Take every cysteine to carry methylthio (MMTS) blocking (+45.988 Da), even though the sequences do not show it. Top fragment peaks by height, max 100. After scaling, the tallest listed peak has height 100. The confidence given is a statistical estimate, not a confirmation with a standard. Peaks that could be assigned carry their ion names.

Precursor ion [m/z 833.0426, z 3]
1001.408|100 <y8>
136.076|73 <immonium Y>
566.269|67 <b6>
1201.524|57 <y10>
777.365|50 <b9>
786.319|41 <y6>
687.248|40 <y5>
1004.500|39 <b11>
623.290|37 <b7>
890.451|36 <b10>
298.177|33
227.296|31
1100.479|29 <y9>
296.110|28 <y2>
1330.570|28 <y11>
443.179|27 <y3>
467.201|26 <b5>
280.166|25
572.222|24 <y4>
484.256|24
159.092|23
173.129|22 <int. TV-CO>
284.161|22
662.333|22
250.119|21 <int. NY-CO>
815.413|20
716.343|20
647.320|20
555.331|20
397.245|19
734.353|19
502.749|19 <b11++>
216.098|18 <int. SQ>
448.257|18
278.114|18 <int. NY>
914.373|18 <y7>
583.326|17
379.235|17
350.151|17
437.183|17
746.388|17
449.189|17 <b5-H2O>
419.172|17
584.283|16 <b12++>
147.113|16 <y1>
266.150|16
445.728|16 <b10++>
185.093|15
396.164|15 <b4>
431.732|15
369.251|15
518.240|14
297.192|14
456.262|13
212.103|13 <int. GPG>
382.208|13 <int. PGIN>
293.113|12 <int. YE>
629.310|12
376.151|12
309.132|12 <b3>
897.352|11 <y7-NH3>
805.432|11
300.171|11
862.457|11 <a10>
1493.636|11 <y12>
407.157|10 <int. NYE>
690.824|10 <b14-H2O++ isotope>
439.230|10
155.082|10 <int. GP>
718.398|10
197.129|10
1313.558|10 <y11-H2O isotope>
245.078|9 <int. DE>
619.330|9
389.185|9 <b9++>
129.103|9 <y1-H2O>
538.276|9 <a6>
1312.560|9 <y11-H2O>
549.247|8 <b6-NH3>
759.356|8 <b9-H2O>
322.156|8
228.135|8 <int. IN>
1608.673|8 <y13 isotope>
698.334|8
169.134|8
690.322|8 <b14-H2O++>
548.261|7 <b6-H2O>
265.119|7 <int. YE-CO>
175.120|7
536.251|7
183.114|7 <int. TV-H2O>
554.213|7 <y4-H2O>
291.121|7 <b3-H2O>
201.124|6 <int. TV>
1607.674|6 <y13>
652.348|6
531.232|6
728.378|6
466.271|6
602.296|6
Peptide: GNHSAVGPGINYETVSQVDEFCK
Posterior probability: 99%
Monoisotopic mass: 2496.1050 Da
Share of listed intensity explained: 63%
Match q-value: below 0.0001
Peptide ends: one end was not made by the enzyme
Order not fixed by the main ion series: G1-H3, P8-G9

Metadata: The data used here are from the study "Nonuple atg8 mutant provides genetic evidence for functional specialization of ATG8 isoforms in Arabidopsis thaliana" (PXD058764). The sample was sourced from Arabidopsis thaliana. The sample: strain: Col-0; material: seedlings, 7-day-old; extract: streptavidin pull-down of biotinylated proteins, on-bead trypsin digest. The peptides come from proteins digested with trypsin. Fragmentation was carried out by HCD, with Orbitrap Exploris 480 as the instrument.